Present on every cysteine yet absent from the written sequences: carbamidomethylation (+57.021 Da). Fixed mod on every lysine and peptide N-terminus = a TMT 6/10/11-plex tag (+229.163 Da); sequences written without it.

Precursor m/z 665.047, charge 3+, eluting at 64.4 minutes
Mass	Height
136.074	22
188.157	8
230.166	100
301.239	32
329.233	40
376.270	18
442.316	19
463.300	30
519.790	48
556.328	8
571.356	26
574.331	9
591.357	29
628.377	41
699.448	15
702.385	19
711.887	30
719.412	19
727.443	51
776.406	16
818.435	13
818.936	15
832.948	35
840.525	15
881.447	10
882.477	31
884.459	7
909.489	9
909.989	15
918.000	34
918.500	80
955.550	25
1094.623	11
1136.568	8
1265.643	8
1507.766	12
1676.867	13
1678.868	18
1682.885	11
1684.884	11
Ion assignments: 376.270 [y1 +K]; 463.300 [y2 +S]; 591.357 [y3 +Q]; 719.412 [y4 +Q]; 882.477 [y5 +Y]; 519.790 [y6^2 +R]; 711.887 [y10^2]; 776.406 [y11^2 +E]; 832.948 [y12^2 +L]; 329.233 [b1 +V]; 442.316 [b2 +L]; 571.356 [b3 +E]; 628.377 [b4 +G]; 727.443 [b5 +V]; 840.525 [b6 +I]; 955.550 [b7 +D]; 556.328 [b8^2 +R]; 574.331 [y3-NH3]; 702.385 [y4-NH3]; 1136.568 [y7-NH3]; 1094.623 [b8-NH3]; 301.239 [a1]; 699.448 [a5]; 136.074 [imm. Y]; 230.166 [cleaved tag]
Candidate sequences:
1) VLEGVIDRYQQSK, probability 0.99
Modified residues: only the fixed ones; Formula: C83[13C]8H151N21[15N]2O26; Monoisotopic mass: 1992.1410 Da; Backbone bonds with an ion: 12 of 12; Protein: E3 ubiquitin-protein ligase TRIM9 (Trim9, Q8C7M3); Taxon: Mus musculus; Neutral mass: 1992.119 Da

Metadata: The sample was taken from Mus musculus. Sample details: run type: fraction series; material: striatum; mixed conditions: vehicle + L-dopa and sitagliptin + L-dopa; fraction: fraction 11. Digestion of the proteins employed trypsin. Run on Orbitrap Exploris 240, fragmented with HCD.